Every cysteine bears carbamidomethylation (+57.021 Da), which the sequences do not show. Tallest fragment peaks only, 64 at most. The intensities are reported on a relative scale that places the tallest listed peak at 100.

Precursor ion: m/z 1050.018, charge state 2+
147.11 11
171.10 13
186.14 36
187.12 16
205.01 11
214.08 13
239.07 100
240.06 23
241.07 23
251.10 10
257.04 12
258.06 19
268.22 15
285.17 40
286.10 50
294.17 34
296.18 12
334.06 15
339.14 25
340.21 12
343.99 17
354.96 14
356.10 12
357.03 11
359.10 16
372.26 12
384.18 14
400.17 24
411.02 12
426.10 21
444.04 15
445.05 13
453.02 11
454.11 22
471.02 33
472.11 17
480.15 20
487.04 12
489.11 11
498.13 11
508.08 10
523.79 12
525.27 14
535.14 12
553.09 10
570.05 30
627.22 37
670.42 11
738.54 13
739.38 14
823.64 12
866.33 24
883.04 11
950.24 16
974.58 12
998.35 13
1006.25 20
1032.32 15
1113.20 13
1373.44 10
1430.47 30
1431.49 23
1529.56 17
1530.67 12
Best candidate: ADVANVVGFIDDQQFGEFK
Confidence: secure
Not ruled out: none found
Mods: none | Monoisotopic mass: 2098.0007 Da | Share of listed intensity explained: 38% | Neutral mass: 2098.021 Da
What each peak is:
147.11 11 y1
171.10 13 ?
186.14 36 ?
187.12 16 ?
205.01 11 ?
214.08 13 ?
239.07 100 ?
240.06 23 ?
241.07 23 ?
251.10 10 ?
257.04 12 ?
258.06 19 a3
268.22 15 b3-H2O
285.17 40 ?
286.10 50 b3
294.17 34 y2
296.18 12 ?
334.06 15 ?
339.14 25 b4-H2O
340.21 12 ?
343.99 17 ?
354.96 14 ?
356.10 12 ?
357.03 11 ?
359.10 16 ?
372.26 12 ?
384.18 14 ?
400.17 24 ?
411.02 12 ?
426.10 21 ?
444.04 15 ?
445.05 13 ?
453.02 11 b5-H2O
454.11 22 b5-NH3
471.02 33 b5
472.11 17 ?
480.15 20 y4
487.04 12 ?
489.11 11 ?
498.13 11 ?
508.08 10 ?
523.79 12 ?
525.27 14 ?
535.14 12 ?
553.09 10 b6-NH3
570.05 30 b6
627.22 37 y5
670.42 11 ?
738.54 13 ?
739.38 14 ?
823.64 12 ?
866.33 24 y7-NH3
883.04 11 ?
950.24 16 ?
974.58 12 ?
998.35 13 y8
1006.25 20 ?
1032.32 15 ?
1113.20 13 y9
1373.44 10 y11
1430.47 30 y12
1431.49 23 y12 isotope
1529.56 17 y13
1530.67 12 y13 isotope

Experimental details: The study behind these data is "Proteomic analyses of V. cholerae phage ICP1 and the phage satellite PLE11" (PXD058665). Species in the dataset: Vibrio cholerae O1 biovar El Tor str. N16961 and Vibrio phage ICP1_2006_E. The sample: strain: ICP1_2006_Dha_E deltaCRISPR deltacas2-3; material: purified ICP1 virions; genotype: PLE-negative host; treatment: infection with ICP1_2006_Dha_E deltaCRISPR deltacas2-3 at MOI 2.5. Peptides were produced with trypsin as the protease. Instrument: Orbitrap Fusion Lumos, HCD. Expect fragment mass errors of up to 0.5 m/z.